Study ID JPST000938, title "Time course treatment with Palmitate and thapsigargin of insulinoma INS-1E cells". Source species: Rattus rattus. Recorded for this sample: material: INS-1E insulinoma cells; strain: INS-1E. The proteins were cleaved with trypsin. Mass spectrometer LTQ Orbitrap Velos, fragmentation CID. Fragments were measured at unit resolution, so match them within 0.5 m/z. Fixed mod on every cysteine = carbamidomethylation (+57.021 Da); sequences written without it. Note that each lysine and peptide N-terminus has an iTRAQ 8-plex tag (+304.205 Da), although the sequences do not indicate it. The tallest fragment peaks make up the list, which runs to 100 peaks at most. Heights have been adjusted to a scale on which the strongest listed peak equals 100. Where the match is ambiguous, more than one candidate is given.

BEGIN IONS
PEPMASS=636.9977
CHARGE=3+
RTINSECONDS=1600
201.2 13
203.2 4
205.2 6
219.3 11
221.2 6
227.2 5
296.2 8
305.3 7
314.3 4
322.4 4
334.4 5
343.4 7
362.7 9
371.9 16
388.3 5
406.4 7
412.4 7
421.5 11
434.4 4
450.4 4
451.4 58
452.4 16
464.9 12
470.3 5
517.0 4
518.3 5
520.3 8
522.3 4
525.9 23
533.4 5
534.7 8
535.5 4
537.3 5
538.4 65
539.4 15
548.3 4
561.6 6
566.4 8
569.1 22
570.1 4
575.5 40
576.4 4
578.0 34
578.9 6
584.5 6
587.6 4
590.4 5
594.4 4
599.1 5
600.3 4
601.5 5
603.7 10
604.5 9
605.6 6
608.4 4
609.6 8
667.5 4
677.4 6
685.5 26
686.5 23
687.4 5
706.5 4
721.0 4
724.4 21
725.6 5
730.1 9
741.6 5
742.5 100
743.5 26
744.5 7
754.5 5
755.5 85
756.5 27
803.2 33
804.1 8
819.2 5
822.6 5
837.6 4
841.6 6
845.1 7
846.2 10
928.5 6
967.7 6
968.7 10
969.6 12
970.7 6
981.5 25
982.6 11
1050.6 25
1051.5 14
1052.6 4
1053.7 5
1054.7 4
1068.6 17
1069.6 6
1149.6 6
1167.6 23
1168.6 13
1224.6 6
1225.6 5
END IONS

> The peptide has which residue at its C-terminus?
Lysine, i.e. K.

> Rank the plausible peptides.
TYGEPESVGM[+15.9949]SK, high, 99%

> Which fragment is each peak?
y(4)^2+ 371.9, b(1) 406.4, y(5)^2+ 421.5, y(1)-NH3 434.4, y(1) 451.4, y(1) isotope 452.4, y(6)^2+ 464.9, b(7)-H2O^2+ 525.9, b(7)^2+ 534.7, y(2) 538.4, y(2) isotope 539.4, y(8)-H2O^2+ 569.1, b(8)-H2O^2+ 575.5, y(8)^2+ 578.0, b(3)-H2O 608.4, y(3) 685.5, y(4)-H2O 724.4, y(4)-H2O isotope 725.6, b(11)^2+ 730.1, y(4) 742.5, y(4) isotope 743.5, b(4) 755.5, b(4) isotope 756.5, y(5) 841.6, y(6) 928.5, b(6) 981.5, b(6) isotope 982.6, b(7)-H2O 1050.6, b(7)-H2O isotope 1051.5, b(7) 1068.6, b(7) isotope 1069.6, b(8) 1167.6, b(8) isotope 1168.6, b(9) 1224.6, b(9) isotope 1225.6

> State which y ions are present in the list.
y1, y2, y3, y4, y5, y6 and y8.

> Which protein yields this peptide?
Emerin (Emd, Q63190, Rattus norvegicus), residues 105 to 116.